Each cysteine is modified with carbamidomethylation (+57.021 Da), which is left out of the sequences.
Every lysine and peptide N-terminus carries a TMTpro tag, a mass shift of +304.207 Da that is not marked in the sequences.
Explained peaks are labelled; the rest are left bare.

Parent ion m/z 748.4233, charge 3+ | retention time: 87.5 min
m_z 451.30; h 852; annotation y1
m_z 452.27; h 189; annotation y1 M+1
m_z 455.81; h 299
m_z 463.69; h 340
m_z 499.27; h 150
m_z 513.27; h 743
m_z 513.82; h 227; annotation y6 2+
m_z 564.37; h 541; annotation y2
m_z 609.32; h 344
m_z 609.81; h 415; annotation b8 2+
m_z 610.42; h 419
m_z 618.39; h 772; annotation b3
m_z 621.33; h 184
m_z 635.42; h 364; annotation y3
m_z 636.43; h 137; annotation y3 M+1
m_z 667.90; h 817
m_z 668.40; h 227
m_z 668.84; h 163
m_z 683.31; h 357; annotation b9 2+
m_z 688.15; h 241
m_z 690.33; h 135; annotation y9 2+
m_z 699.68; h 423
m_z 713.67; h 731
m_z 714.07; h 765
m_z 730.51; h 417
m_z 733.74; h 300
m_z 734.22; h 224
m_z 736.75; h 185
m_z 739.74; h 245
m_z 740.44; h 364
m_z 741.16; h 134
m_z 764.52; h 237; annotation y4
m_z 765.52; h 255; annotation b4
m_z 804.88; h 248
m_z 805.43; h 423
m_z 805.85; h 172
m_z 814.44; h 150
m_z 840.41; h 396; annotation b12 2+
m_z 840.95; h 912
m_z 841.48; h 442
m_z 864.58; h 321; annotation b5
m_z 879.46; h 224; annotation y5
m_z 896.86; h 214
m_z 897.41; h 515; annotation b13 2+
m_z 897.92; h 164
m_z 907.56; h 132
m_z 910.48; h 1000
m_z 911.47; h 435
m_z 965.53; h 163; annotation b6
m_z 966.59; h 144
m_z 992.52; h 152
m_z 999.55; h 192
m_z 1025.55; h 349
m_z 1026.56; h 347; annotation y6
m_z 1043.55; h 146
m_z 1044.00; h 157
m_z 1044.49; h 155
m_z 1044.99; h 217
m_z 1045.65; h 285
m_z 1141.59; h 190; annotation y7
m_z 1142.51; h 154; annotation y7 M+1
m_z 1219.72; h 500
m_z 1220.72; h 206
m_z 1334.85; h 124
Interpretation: TIVFVTHDFDEAIK (prob. 99%)
Chemical formula: C92[13C]14H165N19[15N]4O29
Precursor error: -0.6 ppm
Protein match: ABC-type quaternary amine transporter (KY5_3073, A0A291Q8P9)
Residues: 215-228
Organism: Streptomyces formicae

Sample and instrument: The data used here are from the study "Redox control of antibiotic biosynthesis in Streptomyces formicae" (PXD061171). The biological material was derived from Streptomyces formicae. Sample conditions: material: whole-cell biomass; medium: SFM agar; time: 5 days growth. Digested with trypsin. Measured on Orbitrap Eclipse (CID). Fragment masses are of low resolution, good to about 0.5 m/z.